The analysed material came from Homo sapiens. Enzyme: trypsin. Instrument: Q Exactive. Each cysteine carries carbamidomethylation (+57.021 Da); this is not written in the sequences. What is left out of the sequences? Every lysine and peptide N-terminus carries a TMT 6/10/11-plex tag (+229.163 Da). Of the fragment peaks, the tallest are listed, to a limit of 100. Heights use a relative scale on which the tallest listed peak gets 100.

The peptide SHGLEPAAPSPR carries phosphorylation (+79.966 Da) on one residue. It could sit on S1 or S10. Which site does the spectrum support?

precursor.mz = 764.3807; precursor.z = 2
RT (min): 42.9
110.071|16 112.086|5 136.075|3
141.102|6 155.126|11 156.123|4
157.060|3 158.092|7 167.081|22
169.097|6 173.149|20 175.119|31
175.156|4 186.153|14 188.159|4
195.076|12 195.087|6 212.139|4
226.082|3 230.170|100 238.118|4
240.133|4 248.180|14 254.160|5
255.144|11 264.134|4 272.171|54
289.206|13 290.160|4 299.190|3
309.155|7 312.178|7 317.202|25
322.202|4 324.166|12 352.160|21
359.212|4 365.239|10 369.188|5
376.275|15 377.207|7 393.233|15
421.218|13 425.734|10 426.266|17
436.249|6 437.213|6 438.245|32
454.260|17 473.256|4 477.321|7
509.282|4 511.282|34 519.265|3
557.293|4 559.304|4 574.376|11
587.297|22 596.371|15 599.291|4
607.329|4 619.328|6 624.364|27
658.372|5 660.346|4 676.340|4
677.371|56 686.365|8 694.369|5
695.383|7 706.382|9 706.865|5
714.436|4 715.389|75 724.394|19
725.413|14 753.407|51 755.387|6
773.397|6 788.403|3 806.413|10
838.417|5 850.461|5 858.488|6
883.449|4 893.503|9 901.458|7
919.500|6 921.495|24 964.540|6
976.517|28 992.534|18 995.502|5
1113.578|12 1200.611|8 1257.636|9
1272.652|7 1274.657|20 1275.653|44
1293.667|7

S10 bears the modification, and the peptide is SHGLEPAAPS(ph)PR. Placement on S10 fits b3+ at 511.282, b4+ at 624.364 and b5+ at 753.407; placement on S1 does not.

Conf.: 99%
Fragment ions: immonium H 110.071, immonium R-NH3 112.086, int(PA-CO) 141.102, y1-NH3+ 158.092, int(PA) 169.097, y1+ 175.119, int(HG) 195.087, tag ion 230.170, int(PAA) 240.133, y2-H2O+ 254.160, y2-NH3+ 255.144, y2+ 272.171, a1+ 289.206, b1+ 317.202, b6++ 425.734, a2+ 426.266, b2-H2O+ 436.249, int(HGLE) 437.213, y4-H3PO4+ 438.245, b2+ 454.260, y5-H3PO4+ 509.282, b3+ 511.282, y11-H3PO4++ 557.293, a4+ 596.371, b4+ 624.364, y7-H3PO4+ 677.371, precursor-H3PO4++ 715.389, a5+ 725.413, b5+ 753.407, y8-H3PO4+ 806.413, b6+ 850.461, a7+ 893.503, y9-H3PO4+ 919.500, b7+ 921.495, a8+ 964.540, y10-H3PO4+ 976.517, b8+ 992.534, y11-H3PO4+ 1113.578